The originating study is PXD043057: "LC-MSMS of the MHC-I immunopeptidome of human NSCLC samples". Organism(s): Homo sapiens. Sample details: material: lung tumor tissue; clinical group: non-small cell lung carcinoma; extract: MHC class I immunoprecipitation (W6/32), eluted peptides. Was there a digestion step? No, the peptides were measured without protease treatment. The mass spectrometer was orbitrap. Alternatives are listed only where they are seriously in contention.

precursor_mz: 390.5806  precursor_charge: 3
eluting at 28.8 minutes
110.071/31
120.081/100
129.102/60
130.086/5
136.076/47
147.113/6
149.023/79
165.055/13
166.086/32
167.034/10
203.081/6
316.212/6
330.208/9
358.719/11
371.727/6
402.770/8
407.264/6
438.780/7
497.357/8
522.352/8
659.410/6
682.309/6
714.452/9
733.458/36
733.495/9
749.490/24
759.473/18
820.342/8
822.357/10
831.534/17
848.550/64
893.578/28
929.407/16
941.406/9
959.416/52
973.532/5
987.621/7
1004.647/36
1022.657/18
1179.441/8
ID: RLIRHTVKF
Match confidence: 90%
Monoisotopic mass: 1168.7193 Da; Mass error: +0.6 ppm; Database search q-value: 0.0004; Source protein: Oxysterol-binding protein-related protein 8 (OSBPL8, Q9BZF1); Species: Homo sapiens; Order not shown by the fragments: R1-V7
Peak assignments:
110.071/31 "immonium H"
120.081/100 "immonium F"
129.102/60 "?"
130.086/5 "?"
136.076/47 "?"
147.113/6 "?"
149.023/79 "?"
165.055/13 "?"
166.086/32 "y1"
167.034/10 "?"
203.081/6 "?"
316.212/6 "?"
330.208/9 "b5-NH3++"
358.719/11 "?"
371.727/6 "?"
402.770/8 "?"
407.264/6 "?"
438.780/7 "b7++"
497.357/8 "?"
522.352/8 "b4-NH3"
659.410/6 "b5-NH3"
682.309/6 "?"
714.452/9 "?"
733.458/36 "?"
733.495/9 "?"
749.490/24 "?"
759.473/18 "b6-H2O"
820.342/8 "?"
822.357/10 "?"
831.534/17 "?"
848.550/64 "?"
893.578/28 "?"
929.407/16 "?"
941.406/9 "?"
959.416/52 "?"
973.532/5 "?"
987.621/7 "b8-NH3"
1004.647/36 "b8"
1022.657/18 "?"
1179.441/8 "?"